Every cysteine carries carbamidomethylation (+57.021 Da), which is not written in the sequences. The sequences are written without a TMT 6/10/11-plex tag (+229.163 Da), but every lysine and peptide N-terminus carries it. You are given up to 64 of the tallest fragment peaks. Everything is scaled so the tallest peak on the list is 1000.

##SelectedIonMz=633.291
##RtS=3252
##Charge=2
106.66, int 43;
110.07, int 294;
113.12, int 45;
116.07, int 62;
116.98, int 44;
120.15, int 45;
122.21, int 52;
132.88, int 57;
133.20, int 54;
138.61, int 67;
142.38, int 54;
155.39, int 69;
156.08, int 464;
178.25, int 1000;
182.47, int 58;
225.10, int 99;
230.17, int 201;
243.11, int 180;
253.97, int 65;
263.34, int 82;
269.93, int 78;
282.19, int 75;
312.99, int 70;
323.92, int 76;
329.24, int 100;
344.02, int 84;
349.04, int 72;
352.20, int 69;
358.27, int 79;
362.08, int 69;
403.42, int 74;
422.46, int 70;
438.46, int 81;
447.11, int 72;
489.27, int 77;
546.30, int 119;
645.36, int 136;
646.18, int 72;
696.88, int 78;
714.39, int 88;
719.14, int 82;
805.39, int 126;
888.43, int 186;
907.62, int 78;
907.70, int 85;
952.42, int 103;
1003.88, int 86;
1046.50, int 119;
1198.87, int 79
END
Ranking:
  VCGVCM[Oxidation]ASH, 0.99
Chemical formula: C47[13C]4H85N14[15N]O16S3
Share of listed intensity explained: 39%
Bond coverage: 8 of 8
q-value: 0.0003
Protein: Nickel-dependent hydrogenase large subunit (Dhaf_3270, B8G2D8)
Organism: Desulfitobacterium hafniense
Precursor neutral mass: 1264.567 Da
Ion assignments:
- immonium H, 110.07
- y1, 156.08
- y2-H2O, 225.10
- cleaved tag, 230.17
- y2, 243.11
- b1, 329.24
- b2, 489.27
- b3, 546.30
- b4, 645.36
- b5, 805.39
- b6-CH4SO, 888.43
- b6, 952.42
- b8-CH4SO, 1046.50

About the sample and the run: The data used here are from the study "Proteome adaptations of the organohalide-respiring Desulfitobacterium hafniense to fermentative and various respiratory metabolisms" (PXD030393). The sample was sourced from Desulfitobacterium hafniense DCB-2. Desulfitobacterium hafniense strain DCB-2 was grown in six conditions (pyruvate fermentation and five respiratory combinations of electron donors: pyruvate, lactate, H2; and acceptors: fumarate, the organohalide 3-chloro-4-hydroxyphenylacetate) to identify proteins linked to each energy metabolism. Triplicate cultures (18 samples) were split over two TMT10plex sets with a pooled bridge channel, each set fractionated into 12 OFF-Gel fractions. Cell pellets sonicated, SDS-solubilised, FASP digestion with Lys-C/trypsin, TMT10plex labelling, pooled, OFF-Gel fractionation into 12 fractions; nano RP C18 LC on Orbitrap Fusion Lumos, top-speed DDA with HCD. Sample conditions: strain: DCB-2; material: cells; extract: OFF-Gel peptide fraction; fraction: 10. Cleavage enzyme: trypsin. Run on Orbitrap Fusion Lumos, fragmented with HCD.